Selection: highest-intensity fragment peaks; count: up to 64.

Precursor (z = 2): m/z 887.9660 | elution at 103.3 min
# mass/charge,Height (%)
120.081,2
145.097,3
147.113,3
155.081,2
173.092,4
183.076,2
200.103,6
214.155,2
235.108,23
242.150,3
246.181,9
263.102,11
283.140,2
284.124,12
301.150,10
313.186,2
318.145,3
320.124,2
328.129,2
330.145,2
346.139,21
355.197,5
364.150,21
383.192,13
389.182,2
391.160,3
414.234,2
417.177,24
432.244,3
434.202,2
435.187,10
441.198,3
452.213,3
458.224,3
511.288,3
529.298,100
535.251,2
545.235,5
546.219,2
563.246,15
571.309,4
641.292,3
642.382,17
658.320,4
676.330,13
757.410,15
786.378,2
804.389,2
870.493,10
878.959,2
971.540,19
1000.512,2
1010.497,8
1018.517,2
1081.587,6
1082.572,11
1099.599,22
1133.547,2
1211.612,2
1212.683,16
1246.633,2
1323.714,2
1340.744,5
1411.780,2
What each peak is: y5 at 529.298; b4-H2O at 417.177; a2 at 235.108; y10 at 1099.599; b3-H2O at 346.139; b3 at 364.150; y9 at 971.540; y6 at 642.382; y11 at 1212.683; y7 at 757.410; b5 at 563.246; int(DIPG) at 383.192; b6 at 676.330; int(PGE) at 284.124; b2 at 263.102; y10-NH3 at 1082.572; int(TAQ) at 301.150; y8 at 870.493; b4 at 435.187; y2 at 246.181; int(AQ) at 200.103; y10-H2O at 1081.587; b5-H2O at 545.235; y12 at 1340.744; b6-H2O at 658.320; int(TA) at 173.092; y5-H2O at 511.288; int(QTLD) at 458.224; y4 at 432.244; y1 at 147.113; int(TA-CO) at 145.097; int(QI) at 242.150; b5-NH3 at 546.219; b9-H2O at 1000.512; int(PG) at 155.081; y13 at 1411.780; int(QI-CO) at 214.155; int(TAQ-H2O) at 283.140; b10 at 1133.547; a5 at 535.251; b9 at 1018.517; prec-H2O 2+ at 878.959; y4-H2O at 414.234; F immonium at 120.081; b11 at 1246.633; y12-NH3 at 1323.714; b7 at 804.389; int(AQI) at 313.186; b7-H2O at 786.378
Peptide: DFTAQIQTLDIPGEVK (near certain, 99%)
PTMs: none
Elemental formula: C79H127N19O27
Monoisotopic mass: 1773.9149 Da
Precursor mass error: +1.4 ppm
Share of listed intensity explained: 91%
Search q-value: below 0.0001
Precursor neutral mass: 1773.917 Da
Order not shown by the fragments: D1-F2, G13-E14

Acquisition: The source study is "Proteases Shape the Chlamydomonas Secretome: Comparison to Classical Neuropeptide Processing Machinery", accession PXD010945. Species: Chlamydomonas reinhardtii. The proteins were cleaved with trypsin. Instrument: Orbitrap Fusion.